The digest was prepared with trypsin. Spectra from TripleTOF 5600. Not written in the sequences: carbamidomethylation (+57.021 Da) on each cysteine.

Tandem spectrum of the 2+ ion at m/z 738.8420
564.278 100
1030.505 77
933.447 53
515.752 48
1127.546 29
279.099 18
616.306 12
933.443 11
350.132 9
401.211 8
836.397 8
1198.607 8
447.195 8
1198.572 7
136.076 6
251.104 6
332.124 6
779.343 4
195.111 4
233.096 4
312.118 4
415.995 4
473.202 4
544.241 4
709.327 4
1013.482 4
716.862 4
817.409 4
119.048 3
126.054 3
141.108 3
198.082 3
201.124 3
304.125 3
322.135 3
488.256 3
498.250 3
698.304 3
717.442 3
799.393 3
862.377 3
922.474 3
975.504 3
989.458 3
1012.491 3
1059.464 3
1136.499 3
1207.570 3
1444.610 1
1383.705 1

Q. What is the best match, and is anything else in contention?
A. YDAPPPGYGASPER
Posterior probability: 99%

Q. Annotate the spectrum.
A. 401.211 y3 +PER | 488.256 y4 +S | 616.306 y6 +GA | 836.397 y8 +GY | 933.443 y9 +P | 1030.505 y10 +P | 515.752 y10^2 | 1127.546 y11 +P | 564.278 y11^2 | 1198.572 y12 +A | 279.099 b2 +YD | 350.132 b3 +A | 447.195 b4 +P | 544.241 b5 +P | 698.304 b7 +PG | 1012.491 y10-18 | 1013.482 y10-17 | 332.124 b3-18 | 251.104 a2 | 322.135 a3 | 136.076 immonium Y